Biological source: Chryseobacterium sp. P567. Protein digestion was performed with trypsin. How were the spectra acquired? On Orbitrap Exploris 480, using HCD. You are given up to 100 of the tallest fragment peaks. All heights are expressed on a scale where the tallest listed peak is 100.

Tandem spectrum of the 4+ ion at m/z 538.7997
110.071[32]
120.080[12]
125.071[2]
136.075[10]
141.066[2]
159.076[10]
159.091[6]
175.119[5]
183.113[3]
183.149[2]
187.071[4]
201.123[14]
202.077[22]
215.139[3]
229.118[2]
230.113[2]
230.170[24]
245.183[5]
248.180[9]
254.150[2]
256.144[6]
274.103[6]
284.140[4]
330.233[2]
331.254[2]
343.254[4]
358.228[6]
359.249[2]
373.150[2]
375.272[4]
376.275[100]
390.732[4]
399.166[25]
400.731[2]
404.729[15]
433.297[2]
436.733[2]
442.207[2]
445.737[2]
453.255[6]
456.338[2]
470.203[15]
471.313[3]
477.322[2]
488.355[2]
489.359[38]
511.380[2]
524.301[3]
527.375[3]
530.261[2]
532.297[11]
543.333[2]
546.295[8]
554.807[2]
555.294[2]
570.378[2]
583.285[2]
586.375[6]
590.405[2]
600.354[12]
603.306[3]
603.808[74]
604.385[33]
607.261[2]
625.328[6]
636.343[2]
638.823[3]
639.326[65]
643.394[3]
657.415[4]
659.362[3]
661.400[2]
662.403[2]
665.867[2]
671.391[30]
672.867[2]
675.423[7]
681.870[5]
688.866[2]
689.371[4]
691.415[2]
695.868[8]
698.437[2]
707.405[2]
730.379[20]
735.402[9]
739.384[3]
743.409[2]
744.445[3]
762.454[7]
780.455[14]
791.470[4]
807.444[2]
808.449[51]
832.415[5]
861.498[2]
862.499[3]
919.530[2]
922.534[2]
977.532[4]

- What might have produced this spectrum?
  [TMT6plex]-QLEAHPWDALSADLK[TMT6plex] [confident]

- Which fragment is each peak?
  immonium H 110.07
SA-H2O internal 141.07
SA internal 159.08
immonium W 159.09
LS-H2O internal 183.11
DA internal 187.07
LS internal 201.12
DL internal 229.12
intact tag 230.17
y2++ 245.18
PW-CO internal 256.14
SAD internal 274.10
PW internal 284.14
a1 330.23
b1 358.23
y1-NH3 359.25
WDA internal 373.15
y1 376.28
PWD internal 399.17
b5++ 404.73
b6++ 453.26
PWDA internal 470.20
b2 471.31
y2 489.36
b7++ 546.30
PWDAL internal 583.29
y3-H2O 586.38
b3 600.35
b8++ 603.81
y3 604.39
b9++ 639.33
a4 643.39
y4-H2O 657.42
b4 671.39
y10++ 672.87
y4 675.42
b10++ 695.87
b11-H2O++ 730.38
b11++ 739.38
y5-H2O 744.45
y5 762.45
a5 780.46
b5 808.45
b13++ 832.42

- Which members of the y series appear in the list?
  y1, y2, y3, y4, y5 and y10.

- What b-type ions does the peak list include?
  b1, b2, b3, b4, b5, b6, b7, b8, b9, b10, b11 and b13.

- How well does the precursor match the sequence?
  By calculation the m/z is 538.8005, which means an error of -1.5 ppm.

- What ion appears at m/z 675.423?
  The signal at m/z 675.423 corresponds to y4, namely the last 4 residues (ADLK), charge 1+.